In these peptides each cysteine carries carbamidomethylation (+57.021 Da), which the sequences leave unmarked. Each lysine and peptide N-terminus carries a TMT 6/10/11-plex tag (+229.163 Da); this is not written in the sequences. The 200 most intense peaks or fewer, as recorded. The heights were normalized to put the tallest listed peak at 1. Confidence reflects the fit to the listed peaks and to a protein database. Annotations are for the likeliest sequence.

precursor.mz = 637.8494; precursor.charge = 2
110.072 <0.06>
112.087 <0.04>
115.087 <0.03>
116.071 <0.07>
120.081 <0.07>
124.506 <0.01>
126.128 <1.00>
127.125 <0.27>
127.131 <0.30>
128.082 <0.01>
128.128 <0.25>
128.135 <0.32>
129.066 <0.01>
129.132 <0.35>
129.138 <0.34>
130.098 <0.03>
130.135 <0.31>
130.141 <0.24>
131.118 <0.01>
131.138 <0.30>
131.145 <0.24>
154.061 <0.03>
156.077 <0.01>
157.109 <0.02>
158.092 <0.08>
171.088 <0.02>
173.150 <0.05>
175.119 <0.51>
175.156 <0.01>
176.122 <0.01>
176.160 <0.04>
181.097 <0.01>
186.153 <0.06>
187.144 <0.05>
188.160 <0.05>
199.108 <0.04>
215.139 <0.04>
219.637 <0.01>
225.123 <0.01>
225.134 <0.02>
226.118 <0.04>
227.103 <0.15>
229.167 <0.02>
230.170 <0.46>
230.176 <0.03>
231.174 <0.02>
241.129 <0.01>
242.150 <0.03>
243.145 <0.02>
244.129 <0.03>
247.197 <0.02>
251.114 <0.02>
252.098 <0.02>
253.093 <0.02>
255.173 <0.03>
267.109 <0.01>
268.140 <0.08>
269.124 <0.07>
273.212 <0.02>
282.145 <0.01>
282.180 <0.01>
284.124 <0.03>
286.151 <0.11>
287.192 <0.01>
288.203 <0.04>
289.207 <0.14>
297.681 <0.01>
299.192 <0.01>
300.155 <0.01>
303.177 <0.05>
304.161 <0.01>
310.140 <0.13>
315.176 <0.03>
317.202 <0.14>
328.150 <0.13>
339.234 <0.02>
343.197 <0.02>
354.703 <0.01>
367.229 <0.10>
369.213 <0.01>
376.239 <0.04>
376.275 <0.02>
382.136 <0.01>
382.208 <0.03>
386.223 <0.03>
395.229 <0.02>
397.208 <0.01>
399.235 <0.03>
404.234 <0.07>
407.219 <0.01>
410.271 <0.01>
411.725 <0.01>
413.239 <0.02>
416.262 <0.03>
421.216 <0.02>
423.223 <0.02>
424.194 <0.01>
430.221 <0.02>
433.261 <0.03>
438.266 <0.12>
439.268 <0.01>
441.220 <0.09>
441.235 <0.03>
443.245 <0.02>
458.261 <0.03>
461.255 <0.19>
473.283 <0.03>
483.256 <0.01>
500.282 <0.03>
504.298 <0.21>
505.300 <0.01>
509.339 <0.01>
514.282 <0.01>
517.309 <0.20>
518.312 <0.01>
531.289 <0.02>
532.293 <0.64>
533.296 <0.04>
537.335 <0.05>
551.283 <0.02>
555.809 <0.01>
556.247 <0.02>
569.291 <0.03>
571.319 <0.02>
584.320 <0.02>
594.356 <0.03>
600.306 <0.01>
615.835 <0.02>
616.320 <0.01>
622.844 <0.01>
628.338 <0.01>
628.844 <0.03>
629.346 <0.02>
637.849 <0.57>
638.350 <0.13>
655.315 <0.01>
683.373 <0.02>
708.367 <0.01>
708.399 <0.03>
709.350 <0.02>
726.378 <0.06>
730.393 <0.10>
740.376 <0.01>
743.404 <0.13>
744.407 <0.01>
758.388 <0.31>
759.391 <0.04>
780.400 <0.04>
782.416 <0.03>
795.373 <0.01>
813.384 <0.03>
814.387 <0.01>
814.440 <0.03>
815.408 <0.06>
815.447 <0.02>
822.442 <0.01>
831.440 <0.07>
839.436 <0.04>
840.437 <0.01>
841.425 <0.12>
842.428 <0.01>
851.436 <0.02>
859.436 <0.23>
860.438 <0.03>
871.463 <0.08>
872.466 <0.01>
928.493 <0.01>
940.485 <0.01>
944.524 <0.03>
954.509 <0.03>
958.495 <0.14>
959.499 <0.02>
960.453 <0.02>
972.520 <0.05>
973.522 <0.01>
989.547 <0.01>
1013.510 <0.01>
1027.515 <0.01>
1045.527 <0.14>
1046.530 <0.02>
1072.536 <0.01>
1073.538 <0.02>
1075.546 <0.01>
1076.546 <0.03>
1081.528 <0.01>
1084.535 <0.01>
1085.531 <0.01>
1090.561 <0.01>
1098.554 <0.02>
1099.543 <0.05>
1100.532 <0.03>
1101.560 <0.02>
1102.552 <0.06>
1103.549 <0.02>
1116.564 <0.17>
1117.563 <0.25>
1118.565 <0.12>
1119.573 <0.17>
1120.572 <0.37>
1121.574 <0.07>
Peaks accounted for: imm. R-NH3 (112.087); tag reporter (126.128); tag reporter (127.125); tag reporter (127.131); tag reporter (128.128); tag reporter (128.135); internal GA (129.066); tag reporter (129.132); tag reporter (129.138); tag reporter (130.135); tag reporter (130.141); tag reporter (131.138); tag reporter (131.145); y1-H2O (157.109); y1-NH3 (158.092); y1 (175.119); y1 M+1 (176.122); internal TL-CO (187.144); internal PE-CO (199.108); internal TL (215.139); internal GAP (226.118); internal PE (227.103); intact tag (230.170); intact tag M+1 (231.174); internal LQ (242.150); y2-NH3 (286.151); a1 (289.207); y2 (303.177); internal PET-H2O (310.140); b1 (317.202); internal PET (328.150); internal TLQ (343.197); a2 (376.239); b2-H2O (386.223); y3-NH3 (399.235); b2 (404.234); y3 (416.262); a3 (433.261); internal PETL (441.235); b3-H2O (443.245); b3 (461.255); y4-NH3 (500.282); a4 (504.298); a4 M+1 (505.300); b4-H2O (514.282); y4 (517.309); y4 M+1 (518.312); b4 (532.293); b4 M+1 (533.296); internal PETLQ (569.291); y5-H2O (628.338); prec-H2O++ (628.844); prec-H2O++ M+1 (629.346); prec++ (637.849); prec++ M+1 (638.350); y6-NH3 (726.378); a6 (730.393); b6-H2O (740.376); y6 (743.404); y6 M+1 (744.407); b6 (758.388); b6 M+1 (759.391); y7 (814.440); y7 M+1 (815.447); a7 (831.440); b7-H2O (841.425); b7-H2O M+1 (842.428); b7 (859.436); b7 M+1 (860.438); y8 (871.463); y8 M+1 (872.466); y9-H2O (940.485); a8 (944.524); b8-H2O (954.509); y9 (958.495); y9 M+1 (959.499); b8 (972.520); b8 M+1 (973.522)
ID: SSGAPETLQR
Probability: 99%
Formula: C50[13C]4H92N15[15N]O19; Precursor error: +1.0 ppm; Intensity explained: 71%; Backbone bonds with an ion: 8 of 9

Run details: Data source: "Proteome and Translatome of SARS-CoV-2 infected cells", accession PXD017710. Origin (species): Homo sapiens. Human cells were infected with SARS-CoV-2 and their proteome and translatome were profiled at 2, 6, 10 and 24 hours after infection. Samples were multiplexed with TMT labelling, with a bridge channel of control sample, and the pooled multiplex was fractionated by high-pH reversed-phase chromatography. Experimental condition: run type: fraction series; material: cells; fraction: 2. Digestion of the proteins employed trypsin. Mass spectrometer Q Exactive HF, fragmentation HCD.